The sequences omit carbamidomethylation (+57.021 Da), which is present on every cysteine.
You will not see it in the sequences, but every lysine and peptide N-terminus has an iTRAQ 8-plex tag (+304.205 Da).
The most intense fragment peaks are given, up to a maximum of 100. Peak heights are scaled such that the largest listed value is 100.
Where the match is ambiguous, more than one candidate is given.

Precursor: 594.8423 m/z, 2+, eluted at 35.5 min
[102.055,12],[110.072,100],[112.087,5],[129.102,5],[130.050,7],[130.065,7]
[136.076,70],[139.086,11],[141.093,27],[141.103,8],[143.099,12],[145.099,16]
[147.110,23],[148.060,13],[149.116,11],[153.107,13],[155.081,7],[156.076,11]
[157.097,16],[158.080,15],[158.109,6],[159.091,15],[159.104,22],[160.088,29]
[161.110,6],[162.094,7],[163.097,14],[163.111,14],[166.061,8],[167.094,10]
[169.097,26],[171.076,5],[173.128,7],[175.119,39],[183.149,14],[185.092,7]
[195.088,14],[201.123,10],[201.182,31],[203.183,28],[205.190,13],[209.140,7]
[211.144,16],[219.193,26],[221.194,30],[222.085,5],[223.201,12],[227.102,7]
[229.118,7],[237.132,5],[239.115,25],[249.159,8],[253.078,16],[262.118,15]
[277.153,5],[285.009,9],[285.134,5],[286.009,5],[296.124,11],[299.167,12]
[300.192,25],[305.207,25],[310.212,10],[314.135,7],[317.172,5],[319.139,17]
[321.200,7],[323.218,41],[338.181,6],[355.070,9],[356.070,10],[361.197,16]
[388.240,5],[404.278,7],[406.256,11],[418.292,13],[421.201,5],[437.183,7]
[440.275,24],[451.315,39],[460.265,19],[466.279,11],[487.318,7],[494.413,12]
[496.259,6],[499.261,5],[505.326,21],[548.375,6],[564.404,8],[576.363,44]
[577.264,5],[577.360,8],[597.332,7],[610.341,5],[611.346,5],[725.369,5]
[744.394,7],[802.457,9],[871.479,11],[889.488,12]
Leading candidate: TVAPESPAL (45%)
Neutral mass: 1187.670 Da
Ions assigned: Imm-E (102.055), y3 (300.192), b1 (406.256), b2-H2O (487.318), b2 (505.326), b3 (576.363), b5 (802.457), b6-H2O (871.479), b6 (889.488)

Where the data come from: Sample species: Penaeus vannamei. Experimental condition: material: hepatopancreas; treatment: white spot syndrome virus infection; time: 12 h post infection. The peptides come from proteins digested with trypsin. Data were collected on Q Exactive HF.